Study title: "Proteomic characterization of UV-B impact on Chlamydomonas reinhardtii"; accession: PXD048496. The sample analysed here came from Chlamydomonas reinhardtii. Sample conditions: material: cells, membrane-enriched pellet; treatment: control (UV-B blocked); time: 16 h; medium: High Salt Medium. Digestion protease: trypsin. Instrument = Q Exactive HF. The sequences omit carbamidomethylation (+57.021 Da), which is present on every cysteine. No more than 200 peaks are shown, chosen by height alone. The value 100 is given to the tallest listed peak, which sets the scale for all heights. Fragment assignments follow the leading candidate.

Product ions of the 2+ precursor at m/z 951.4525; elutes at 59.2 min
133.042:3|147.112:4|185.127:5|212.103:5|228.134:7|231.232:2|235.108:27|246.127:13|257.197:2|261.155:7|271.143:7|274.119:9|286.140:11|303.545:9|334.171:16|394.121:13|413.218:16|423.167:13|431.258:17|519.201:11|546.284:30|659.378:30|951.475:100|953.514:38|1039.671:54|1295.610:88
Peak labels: y1 +K = 147.112, y2 +N = 261.155, y4 +VA = 431.258, y5 +D = 546.284, y6 +L = 659.378, y12 = 1295.610, b2 +AY = 235.108, b3 +V = 334.171, internal AL = 185.127, internal CL-CO = 246.127, internal CL = 274.119, internal DVA = 286.140, internal DYD = 394.121, internal YVC = 423.167, C(cam) immonium = 133.042
Peptide call: AYVCLTADYDALDVANK, confident
Modified residues: only the fixed ones; Chemical formula: C83H128N20O29S; Calculated monoisotopic mass: 1900.8877 Da; Precursor error: +1.5 ppm; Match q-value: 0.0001; From protein: Large ribosomal subunit protein uL23c (CHLRE_06g282500v5, A8J239); Organism: Chlamydomonas reinhardtii; Measured neutral mass: 1900.890 Da; Order not fixed by the main ion series: A1-Y2, C4-L5, T6-A11, V14-A15